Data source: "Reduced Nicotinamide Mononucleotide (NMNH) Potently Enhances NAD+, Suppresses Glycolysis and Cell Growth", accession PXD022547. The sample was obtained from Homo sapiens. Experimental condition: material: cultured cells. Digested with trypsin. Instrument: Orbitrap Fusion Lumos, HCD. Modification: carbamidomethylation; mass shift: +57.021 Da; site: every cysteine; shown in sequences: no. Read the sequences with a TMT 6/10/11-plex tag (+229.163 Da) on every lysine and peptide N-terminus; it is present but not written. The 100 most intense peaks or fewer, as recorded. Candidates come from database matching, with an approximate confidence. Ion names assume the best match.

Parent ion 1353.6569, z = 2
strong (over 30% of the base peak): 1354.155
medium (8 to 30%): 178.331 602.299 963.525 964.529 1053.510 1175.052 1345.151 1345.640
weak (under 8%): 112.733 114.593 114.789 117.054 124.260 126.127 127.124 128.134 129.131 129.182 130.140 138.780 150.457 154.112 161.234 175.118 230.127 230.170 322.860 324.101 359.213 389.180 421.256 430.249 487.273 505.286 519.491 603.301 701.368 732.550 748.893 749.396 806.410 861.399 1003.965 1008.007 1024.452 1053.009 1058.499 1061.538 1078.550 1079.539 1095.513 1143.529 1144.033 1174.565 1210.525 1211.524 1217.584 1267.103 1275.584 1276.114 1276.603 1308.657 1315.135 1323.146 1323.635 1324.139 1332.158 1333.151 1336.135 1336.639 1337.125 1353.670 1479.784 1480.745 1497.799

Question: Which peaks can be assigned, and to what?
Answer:
  175.118 y1 +R
  421.256 y3 +FV
  963.525 y9
  1078.550 y10 +D
  748.893 y13++ +VYR
  806.410 y14++ +D
  1053.009 y18++
  1174.565 y21++ +AGD
  359.213 b1 +E
  430.249 b2 +A
  487.273 b3 +G
  602.299 b4 +D
  701.368 b5 +V
  861.399 b6 +C
  1024.452 b7 +Y
  1210.525 b9 +AD
  1143.529 b19++
  1345.151 precursor-NH3++
  324.101 internal CY
  230.170 tag ion
  126.127 tag reporter
  127.124 tag reporter
  128.134 tag reporter
  129.131 tag reporter
  130.140 tag reporter
  603.301 b4 isotope
  749.396 y13++ isotope
  964.529 y9 isotope
  1144.033 b19++ isotope
  1211.524 b9 isotope

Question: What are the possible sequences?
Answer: EAGDVCYADVYRDGTGVVEFVR
Match probability: 0.99

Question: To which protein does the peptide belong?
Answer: Serine/arginine-rich splicing factor 1 (SRSF1, Q07955), residues 143 to 164.

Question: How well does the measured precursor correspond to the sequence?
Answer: Expected m/z 1353.6552; deviation +1.3 ppm.